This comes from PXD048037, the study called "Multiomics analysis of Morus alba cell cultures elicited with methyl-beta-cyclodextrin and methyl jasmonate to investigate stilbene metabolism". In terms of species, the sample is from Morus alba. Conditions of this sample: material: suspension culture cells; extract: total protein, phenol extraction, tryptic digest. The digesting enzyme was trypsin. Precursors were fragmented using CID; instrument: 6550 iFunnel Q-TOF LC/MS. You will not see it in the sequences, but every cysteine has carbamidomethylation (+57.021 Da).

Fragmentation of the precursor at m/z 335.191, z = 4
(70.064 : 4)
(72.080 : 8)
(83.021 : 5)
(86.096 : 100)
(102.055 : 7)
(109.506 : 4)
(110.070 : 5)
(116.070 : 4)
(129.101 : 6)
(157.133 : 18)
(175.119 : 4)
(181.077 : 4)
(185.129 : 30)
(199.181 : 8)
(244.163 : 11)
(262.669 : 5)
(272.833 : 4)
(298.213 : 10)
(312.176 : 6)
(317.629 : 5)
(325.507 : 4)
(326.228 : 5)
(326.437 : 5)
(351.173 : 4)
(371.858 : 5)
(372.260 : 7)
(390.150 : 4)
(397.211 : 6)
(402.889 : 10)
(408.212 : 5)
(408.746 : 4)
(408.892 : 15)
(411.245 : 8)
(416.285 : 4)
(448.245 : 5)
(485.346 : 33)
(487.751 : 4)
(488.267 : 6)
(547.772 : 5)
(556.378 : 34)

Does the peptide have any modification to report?
No modification to report.

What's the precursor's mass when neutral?
It comes to 1336.735 Da, via (m/z − 1.00728) × 4.

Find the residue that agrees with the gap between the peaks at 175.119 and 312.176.
A residue mass of 137.059, that of histidine (H), matches the observed gap of 137.057.

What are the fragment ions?
| m/z | ion |
|---|---|
| 70.064 | P immonium |
| 72.080 | V immonium |
| 86.096 | L/I immonium |
| 102.055 | E immonium |
| 110.070 | H immonium |
| 175.119 | y1 |
| 199.181 | a2 |
| 262.669 | y4(2+) |
| 312.176 | y2 |
| 325.507 | y8(3+) |
| 408.892 | y10(3+) |
| 411.245 | y3 |
| 547.772 | y9-NH3(2+) |

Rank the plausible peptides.
* ILHHSPELVHR: 0.99

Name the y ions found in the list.
y1, y2, y3, y4, y8 and y10.

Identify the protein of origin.
Putative G3BP-like protein (L484_019077, W9S1W5, Morus notabilis), residues 22 to 32.

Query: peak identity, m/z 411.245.
Identity of m/z 411.245: y3 - the last 3 residues (VHR), charge 1+.